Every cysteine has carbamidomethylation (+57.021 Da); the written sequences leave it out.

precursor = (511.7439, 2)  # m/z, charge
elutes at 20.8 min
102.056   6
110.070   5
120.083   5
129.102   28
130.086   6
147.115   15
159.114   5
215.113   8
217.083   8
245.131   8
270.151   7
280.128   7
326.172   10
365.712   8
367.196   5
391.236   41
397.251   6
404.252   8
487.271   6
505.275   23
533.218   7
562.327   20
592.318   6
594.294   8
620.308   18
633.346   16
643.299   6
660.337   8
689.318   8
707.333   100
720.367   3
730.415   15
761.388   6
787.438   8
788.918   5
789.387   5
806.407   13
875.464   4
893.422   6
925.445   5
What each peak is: 147.12 y1 +K, 391.24 y3 +PF, 505.28 y4 +N, 620.31 y5 +D, 707.33 y6 +S, 806.41 y7 +V, 893.42 y8 +S, 217.08 b2 +ES, 129.10 y1-H2O, 130.09 y1-NH3, 487.27 y4-H2O, 689.32 y6-H2O, 789.39 y7-NH3, 102.06 a1, 245.13 int PF, 120.08 imm F
Call: ESVSDNPFK
Confidence in the match: confident, 99%
Calculated monoisotopic mass: 1021.4716 Da | Precursor mass error: +1.6 ppm | Share of listed intensity explained: 62% | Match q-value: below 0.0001 | Measured neutral mass: 1021.473 Da | Stretches of unproven order: P7-F8

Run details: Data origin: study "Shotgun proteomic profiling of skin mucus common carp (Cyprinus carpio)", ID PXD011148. Organism(s): Cyprinus carpio. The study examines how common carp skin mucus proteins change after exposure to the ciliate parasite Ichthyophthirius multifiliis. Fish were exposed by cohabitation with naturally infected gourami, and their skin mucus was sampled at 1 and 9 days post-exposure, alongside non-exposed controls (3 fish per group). The proteins were cleaved with trypsin. Source instrument: TripleTOF 5600.